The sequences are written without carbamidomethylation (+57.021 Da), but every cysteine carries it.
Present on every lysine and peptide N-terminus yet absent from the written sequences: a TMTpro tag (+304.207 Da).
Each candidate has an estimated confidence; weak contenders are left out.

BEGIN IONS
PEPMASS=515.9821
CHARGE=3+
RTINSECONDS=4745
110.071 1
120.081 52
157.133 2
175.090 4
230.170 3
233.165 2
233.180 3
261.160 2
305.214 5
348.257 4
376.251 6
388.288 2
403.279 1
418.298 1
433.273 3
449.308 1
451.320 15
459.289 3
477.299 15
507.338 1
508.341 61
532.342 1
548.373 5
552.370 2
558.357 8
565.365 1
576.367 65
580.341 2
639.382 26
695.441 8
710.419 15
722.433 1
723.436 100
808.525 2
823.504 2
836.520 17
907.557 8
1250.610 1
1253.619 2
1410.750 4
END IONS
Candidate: ATVFLAMGK
Confidence in the match: 99%
Precursor mass error: -0.1 ppm; Bonds covered: 8 of 8; Source protein: DnaJ homolog subfamily C member 3 (Dnajc3, Q9R0T3); Taxon: Rattus norvegicus; Neutral mass: 1544.924 Da; Residues the ladder does not order: none
Peak labels: 120.081 (immonium F), 233.165 (int FL-28), 261.160 (int FL), 305.214 (tag ion), 348.257 (a1), 376.251 (b1), 449.308 (a2), 451.320 (y1), 459.289 (b2-18), 477.299 (b2), 508.341 (y2), 548.373 (a3), 558.357 (b3-18), 576.367 (b3), 639.382 (y3), 695.441 (a4), 710.419 (y4), 723.436 (b4), 808.525 (a5), 823.504 (y5), 836.520 (b5), 907.557 (b6)

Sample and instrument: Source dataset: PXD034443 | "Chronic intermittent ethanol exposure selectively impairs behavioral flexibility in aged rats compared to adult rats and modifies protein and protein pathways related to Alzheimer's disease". In terms of species, the sample is from Rattus norvegicus. Proteins were subjected to digestion with trypsin. The mass spectrometer used for acquisition was Q Exactive HF.